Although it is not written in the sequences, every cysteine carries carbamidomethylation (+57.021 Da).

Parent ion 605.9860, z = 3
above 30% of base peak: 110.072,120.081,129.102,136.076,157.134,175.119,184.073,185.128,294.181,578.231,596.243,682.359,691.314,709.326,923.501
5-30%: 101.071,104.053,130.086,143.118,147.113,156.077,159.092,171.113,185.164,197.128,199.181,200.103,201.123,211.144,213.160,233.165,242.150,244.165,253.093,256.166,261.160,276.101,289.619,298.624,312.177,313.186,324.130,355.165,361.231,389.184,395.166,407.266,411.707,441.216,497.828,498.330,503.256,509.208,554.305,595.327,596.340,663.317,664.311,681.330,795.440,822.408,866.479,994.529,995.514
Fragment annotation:
147.113  y1 +K
294.181  y2 +F
407.266  y3 +L
595.327  y5 +GM
682.359  y6 +S
795.440  y7 +L
866.479  y8 +A
923.501  y9 +G
994.529  y10 +A
253.093  b2 +HD
324.130  b3 +A
395.166  b4 +A
509.208  b5 +N
596.243  b6 +S
298.624  b6^2+
709.326  b7 +I
355.165  b7^2+
822.408  b8 +L
411.707  b8^2+
129.102  y1-H2O
130.086  y1-NH3
578.231  b6-H2O
289.619  b6-H2O^2+
691.314  b7-H2O
681.330  a7
157.134  int(LA-CO)
185.128  int(LA)
200.103  int(AGA)
201.123  int(SI)
233.165  int(LF-CO)
242.150  int(LAG)
261.160  int(LF)
276.101  int(SGM)
313.186  int(LAGA)
389.184  int(LSGM)
104.053  imm M
110.072  imm H
120.081  imm F
Peptide: HDAANSILAGALSGMLFK
ID confidence: 0.99
Modified residues: none
Monoisotopic mass: 1814.9349 Da
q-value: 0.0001
Species: Neurospora crassa
Measured neutral mass: 1814.936 Da
Order not shown by the fragments: H1-D2, G14-M15

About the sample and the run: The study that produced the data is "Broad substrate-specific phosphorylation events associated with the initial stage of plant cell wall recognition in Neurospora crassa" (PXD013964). In terms of species, the sample is from Neurospora crassa. Sample conditions: strain: FGSC 2489; genotype: wild type; medium: Vogel's salts, pre-grown on 2% sucrose; treatment: glucomannodextrins; dose: 2 mM; time: 2 minute. Cleaved with trypsin. Source instrument: Q Exactive.